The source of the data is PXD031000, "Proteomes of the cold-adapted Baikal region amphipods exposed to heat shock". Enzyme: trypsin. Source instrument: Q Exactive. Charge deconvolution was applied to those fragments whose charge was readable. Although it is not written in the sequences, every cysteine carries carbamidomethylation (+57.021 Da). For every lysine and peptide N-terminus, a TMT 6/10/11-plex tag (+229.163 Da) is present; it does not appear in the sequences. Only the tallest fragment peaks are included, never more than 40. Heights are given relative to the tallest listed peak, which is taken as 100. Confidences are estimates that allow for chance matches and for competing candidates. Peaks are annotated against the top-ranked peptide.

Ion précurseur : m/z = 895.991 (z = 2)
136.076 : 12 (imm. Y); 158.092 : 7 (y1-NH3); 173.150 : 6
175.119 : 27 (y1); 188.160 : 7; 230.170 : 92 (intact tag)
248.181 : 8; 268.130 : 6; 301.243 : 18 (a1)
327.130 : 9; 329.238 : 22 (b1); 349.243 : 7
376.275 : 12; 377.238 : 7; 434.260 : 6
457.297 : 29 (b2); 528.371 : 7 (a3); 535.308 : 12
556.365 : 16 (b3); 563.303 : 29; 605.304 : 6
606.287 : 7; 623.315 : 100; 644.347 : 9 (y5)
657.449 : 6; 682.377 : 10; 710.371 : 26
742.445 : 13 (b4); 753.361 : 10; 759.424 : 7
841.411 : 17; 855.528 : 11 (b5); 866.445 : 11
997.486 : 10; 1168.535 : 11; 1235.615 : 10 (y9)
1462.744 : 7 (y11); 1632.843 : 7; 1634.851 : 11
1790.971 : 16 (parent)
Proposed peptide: VQVWLYENQNLR (prob. 99%)
Molecular formula: C79[13C]4H128N21[15N]O22
Intensity explained: 46%
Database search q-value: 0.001
Precursor neutral mass: 1789.967 Da
Order not fixed by the main ion series: Y6-E7, N8-L11